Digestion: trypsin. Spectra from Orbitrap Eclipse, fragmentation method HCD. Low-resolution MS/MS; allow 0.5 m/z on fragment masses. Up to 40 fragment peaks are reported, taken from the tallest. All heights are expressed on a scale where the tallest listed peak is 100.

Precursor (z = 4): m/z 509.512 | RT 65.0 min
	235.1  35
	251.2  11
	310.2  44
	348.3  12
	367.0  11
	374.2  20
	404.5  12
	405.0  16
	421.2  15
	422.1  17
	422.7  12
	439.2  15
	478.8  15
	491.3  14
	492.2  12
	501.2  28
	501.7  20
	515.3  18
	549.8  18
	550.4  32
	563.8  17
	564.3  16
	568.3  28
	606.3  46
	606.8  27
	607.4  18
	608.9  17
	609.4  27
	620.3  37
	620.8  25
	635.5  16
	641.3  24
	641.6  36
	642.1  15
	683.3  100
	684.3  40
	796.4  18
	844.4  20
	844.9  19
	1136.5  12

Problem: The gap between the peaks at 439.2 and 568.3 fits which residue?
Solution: The step is 129.1; glutamate (E) has residue mass 129.0 and matches it.

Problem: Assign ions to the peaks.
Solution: y2 = 310.2, b3 = 348.3, y3-H2O = 421.2, y3 = 439.2, b9(2+) = 478.8, y4 = 568.3, b11(2+) = 620.3, y16(3+) = 641.6, y5 = 683.3, y5+i = 684.3, y6 = 796.4, y14(2+) = 844.4, y9 = 1136.5

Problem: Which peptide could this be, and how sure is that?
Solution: IPHLTISHGPWIDEEYK 99%

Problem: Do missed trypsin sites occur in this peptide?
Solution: Missed cleavages: none.

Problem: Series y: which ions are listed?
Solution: y2, y3, y4, y5, y6, y9, y14 and y16.